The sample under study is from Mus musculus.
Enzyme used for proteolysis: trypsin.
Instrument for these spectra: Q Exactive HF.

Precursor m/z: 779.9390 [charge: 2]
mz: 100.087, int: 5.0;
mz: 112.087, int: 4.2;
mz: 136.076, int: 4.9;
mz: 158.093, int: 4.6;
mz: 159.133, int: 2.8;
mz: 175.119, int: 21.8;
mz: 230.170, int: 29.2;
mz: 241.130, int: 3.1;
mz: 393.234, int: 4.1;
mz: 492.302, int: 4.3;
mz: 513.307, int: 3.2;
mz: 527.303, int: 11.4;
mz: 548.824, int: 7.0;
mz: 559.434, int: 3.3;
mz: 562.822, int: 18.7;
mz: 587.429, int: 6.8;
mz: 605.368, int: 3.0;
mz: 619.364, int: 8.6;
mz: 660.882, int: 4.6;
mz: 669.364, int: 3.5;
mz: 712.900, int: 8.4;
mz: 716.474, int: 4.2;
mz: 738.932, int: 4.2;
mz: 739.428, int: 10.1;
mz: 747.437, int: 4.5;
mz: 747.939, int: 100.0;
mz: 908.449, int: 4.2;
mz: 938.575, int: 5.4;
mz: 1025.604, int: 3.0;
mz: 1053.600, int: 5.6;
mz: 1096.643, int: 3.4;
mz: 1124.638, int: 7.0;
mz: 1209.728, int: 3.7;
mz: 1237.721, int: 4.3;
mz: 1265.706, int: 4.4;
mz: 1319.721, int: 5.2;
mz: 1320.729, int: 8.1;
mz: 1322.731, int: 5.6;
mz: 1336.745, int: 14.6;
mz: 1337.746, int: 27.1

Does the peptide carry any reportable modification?
Yes, report a TMT 6/10/11-plex tag on the N-terminus, a TMT 6/10/11-plex tag on K1 and oxidation on M8.

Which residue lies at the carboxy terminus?
Arginine, i.e. R.

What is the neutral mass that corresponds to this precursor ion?
1557.863 Da, found by subtracting 1.00728 from the m/z and multiplying the difference by 2.

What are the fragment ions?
{"112.087": "imm R-NH3", "136.076": "imm Y", "158.093": "y1-NH3", "175.119": "y1", "230.170": "tag ion", "527.303": "b5 2+", "559.434": "a1", "562.822": "b6 2+", "587.429": "b1", "619.364": "b7 2+", "716.474": "b2", "747.939": "prec-CH4SO 2+", "908.449": "y8-CH4SO", "1025.604": "a5", "1053.600": "b5", "1096.643": "a6", "1124.638": "b6", "1209.728": "a7", "1237.721": "b7"}

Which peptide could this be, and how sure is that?
(tmt)-K(tmt)ESYSALM(ox)R
Probability: 0.99

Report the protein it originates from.
Plectin (Plec, Q9QXS1), residues 800 to 808.

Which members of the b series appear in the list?
b1, b2, b5, b6 and b7.